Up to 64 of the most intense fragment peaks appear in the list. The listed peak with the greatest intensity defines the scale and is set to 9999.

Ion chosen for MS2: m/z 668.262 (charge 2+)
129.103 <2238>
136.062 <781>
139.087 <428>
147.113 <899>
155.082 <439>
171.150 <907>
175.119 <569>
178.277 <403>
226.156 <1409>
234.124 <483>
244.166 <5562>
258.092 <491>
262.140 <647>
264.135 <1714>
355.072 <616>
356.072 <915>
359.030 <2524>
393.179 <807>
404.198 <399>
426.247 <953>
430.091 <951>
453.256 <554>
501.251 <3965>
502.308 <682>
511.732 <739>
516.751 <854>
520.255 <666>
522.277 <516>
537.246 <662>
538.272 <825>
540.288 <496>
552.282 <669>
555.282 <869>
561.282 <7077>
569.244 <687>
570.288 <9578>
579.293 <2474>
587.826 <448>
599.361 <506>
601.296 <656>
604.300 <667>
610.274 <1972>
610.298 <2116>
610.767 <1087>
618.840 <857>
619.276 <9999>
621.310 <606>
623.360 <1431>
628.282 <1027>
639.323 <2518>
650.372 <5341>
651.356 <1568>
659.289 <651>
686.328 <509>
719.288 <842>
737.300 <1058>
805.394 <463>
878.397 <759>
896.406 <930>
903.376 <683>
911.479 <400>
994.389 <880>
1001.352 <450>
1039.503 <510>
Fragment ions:
ion	m/z
y1 +K	147.113
y2 +P	244.166
y3 +C(cam)	404.198
y4 +P	501.251
y1-H2O	129.103
y2-H2O	226.156
b4-H3PO4	426.247
b6-H3PO4	570.288
b7-H3PO4	737.300
b9-H3PO4	994.389
precursor-H3PO4 2+	619.276
Candidates, best first:
* RS(ph)LSGSS(ph)PC(cam)PK: tentative
* RSLS(ph)GSS(ph)PC(cam)PK: speculative
* RS(ph)LSGS(ph)SPC(cam)PK: speculative
* RSLS(ph)GS(ph)SPC(cam)PK: speculative
Measured neutral mass: 1334.509 Da

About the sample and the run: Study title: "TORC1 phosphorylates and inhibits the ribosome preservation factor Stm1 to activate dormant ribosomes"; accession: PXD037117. The study's record names Saccharomyces cerevisiae and Homo sapiens. Sample conditions: extract: phosphopeptides (Fe(III)-IMAC enrichment). For these measurements the instrument was Orbitrap Fusion Lumos.